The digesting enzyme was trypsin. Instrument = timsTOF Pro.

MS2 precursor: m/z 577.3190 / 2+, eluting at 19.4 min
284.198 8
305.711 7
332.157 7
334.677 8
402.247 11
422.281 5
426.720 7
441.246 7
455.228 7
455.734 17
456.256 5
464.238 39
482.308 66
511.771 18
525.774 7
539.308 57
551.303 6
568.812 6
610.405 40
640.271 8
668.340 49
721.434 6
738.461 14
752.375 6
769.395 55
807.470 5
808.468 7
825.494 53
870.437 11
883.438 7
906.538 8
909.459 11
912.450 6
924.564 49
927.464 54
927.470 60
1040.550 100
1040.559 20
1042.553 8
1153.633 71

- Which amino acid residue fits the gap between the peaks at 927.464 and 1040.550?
  Measured gap 113.086 versus residue mass 113.084: a match to leucine or isoleucine (L/I).

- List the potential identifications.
  ILGTTEHNIR
Certainty: very strong, 99%

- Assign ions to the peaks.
  284.20 b3; 334.68 y5++; 402.25 y3; 426.72 y7-H2O++; 455.23 y8-H2O++; 464.24 y8++; 511.77 y9-H2O++; 539.31 y4; 568.81 precursor-NH3++; 668.34 y5; 752.38 y6-NH3; 769.40 y6; 870.44 y7; 909.46 y8-H2O; 927.46 y8; 1040.55 y9; 1153.63 precursor

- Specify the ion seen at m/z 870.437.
  m/z 870.437 is identified as y7, representing the last 7 residues (TTEHNIR), charge 1+.

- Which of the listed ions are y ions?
  y3, y4, y5, y6, y7, y8 and y9.

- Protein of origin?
  OmpW family outer membrane cation channel (ompW, A0A0H3C811), residues 86 to 95.

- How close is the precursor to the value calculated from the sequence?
  The computed m/z is 577.3198; the error is therefore -1.4 ppm.